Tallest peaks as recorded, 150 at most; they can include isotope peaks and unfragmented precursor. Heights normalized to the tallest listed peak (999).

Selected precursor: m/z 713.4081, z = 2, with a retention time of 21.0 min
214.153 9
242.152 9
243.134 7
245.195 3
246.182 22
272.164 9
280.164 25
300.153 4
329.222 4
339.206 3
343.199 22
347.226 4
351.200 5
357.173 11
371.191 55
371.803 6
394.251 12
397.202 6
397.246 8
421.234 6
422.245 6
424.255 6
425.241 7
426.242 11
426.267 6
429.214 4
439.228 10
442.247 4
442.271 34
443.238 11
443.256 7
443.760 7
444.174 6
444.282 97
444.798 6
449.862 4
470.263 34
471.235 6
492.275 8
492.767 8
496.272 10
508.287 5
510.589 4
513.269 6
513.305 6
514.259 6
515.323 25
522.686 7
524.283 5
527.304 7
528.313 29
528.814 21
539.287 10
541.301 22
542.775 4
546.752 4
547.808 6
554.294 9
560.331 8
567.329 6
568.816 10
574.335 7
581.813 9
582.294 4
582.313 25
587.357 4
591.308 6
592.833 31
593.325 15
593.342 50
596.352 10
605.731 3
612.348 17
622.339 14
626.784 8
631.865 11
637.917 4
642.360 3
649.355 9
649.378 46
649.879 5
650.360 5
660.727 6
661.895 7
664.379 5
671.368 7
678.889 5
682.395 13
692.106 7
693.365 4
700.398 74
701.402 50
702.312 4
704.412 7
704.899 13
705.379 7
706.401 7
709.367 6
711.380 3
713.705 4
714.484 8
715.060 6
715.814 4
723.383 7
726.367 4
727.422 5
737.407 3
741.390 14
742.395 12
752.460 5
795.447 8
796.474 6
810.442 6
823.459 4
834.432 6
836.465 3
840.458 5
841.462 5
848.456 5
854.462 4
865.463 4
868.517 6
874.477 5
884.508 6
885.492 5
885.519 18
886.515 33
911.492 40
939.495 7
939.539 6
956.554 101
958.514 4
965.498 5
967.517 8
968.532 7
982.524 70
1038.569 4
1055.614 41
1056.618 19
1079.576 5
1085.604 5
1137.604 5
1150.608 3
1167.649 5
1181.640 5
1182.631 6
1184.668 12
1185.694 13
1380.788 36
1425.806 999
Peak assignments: 246.182 y2; 347.226 y3; 444.282 y4; 515.323 y5; 700.398 y7; 885.519 y8; 443.256 y8++; 956.554 y9; 1055.614 y10; 528.313 y10++; 1184.668 y11; 592.833 y11++; 649.378 y12++; 242.152 b3; 371.191 b4; 470.263 b5; 541.301 b6; 840.458 b8; 911.492 b9; 982.524 b10; 1079.576 b11; 329.222 y3-H2O; 426.267 y4-H2O; 682.395 y7-H2O; 939.539 y9-NH3; 1167.649 y11-NH3; 965.498 b10-NH3; 581.813 b12-H2O++; 582.313 b12-NH3++; 214.153 a3; 343.199 a4; 513.305 a6; 704.412 precursor-H2O++; 704.899 precursor-NH3++; 1425.806 precursor; 300.153 int GIE; 443.760 y8++ 13C; 528.814 y10++ 13C; 649.879 y12++ 13C; 701.402 y7 13C; 841.462 b8 13C; 1056.618 y10 13C
Candidate: AGIEVAK(+57.02)NAAPTVK
P(correct): 0.90
Mods: carbamidomethylation on K7
Molecular formula: C62H108N18O20
Monoisotopic mass: 1424.7987 Da
Precursor error: +2.0 ppm
Intensity explained: 70%
Backbone bonds with an ion: 11 of 13
Protein: Aldehyde dehydrogenase (CCNA_00424, A0A0H3C6U9)
Organism: Caulobacter vibrioides

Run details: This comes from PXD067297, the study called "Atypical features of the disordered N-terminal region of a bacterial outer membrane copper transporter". In terms of species, the sample is from Caulobacter vibrioides NA1000. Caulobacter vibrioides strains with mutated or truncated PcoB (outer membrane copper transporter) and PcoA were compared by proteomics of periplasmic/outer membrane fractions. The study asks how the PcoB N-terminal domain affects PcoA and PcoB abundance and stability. The sample: strain: NA1000; medium: PYE. The peptides result from digestion with trypsin. The data come from timsTOF Pro.